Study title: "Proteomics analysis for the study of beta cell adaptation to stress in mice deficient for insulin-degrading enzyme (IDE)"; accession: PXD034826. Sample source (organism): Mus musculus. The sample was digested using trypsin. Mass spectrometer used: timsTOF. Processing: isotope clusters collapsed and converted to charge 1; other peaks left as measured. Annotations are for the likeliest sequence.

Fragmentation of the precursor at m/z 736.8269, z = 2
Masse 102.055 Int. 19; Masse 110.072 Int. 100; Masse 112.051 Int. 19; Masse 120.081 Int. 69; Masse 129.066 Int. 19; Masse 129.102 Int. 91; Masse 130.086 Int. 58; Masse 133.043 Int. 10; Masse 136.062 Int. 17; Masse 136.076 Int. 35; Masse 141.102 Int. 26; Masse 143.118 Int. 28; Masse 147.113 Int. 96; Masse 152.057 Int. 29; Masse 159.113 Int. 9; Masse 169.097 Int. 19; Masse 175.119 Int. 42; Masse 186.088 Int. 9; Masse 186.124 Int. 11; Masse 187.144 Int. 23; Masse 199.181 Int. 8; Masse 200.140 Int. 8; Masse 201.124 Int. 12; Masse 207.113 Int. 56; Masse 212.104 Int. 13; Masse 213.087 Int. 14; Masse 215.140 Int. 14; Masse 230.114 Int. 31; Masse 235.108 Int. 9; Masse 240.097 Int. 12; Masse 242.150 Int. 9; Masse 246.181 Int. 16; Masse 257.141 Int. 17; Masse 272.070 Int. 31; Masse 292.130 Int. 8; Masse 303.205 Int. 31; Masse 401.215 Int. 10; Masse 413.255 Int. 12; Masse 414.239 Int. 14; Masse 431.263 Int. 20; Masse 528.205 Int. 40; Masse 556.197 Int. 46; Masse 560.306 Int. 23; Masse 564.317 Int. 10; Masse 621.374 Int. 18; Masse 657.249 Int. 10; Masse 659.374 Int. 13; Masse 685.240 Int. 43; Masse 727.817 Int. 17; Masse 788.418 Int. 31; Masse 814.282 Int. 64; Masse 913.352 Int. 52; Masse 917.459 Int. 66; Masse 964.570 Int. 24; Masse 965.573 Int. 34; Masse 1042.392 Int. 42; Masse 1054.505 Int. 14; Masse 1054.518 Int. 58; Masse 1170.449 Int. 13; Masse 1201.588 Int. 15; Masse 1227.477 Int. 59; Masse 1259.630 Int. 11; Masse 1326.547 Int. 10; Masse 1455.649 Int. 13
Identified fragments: 110.072 = immonium H, 147.113 = y1, 129.102 = y1-H2O, 120.081 = immonium F, 917.459 = y8, 814.282 = b6, 1227.477 = b10, 1054.518 = y9, 130.086 = y1-NH3, 913.352 = b7, 556.197 = b4, 685.240 = b5, 1042.392 = b8, 528.205 = a4, 272.070 = b2, 303.205 = y3, 788.418 = y7, 560.306 = y5, 431.263 = y4, 102.055 = immonium E, 727.817 = prec-H2O 2+, 246.181 = y2, 1201.588 = y10, 414.239 = y4-NH3, 1170.449 = b9, 659.374 = y6, 413.255 = y4-H2O, 133.043 = immonium C(cam), 657.249 = a5, 1326.547 = b11, 186.088 = int QG
Possible sequences: {"(-17.03)-QC(+57.02)FHEEVEQGVK": 0.99}
Modifications: cyclisation to pyroglutamate on the N-terminus and carbamidomethylation on C2
Matched intensity: 66%
Bonds covered: 10 of 11
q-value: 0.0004
Source protein: Transmembrane emp24 domain-containing protein 3 (Tmed3, Q78IS1)
Protein positions: 43-54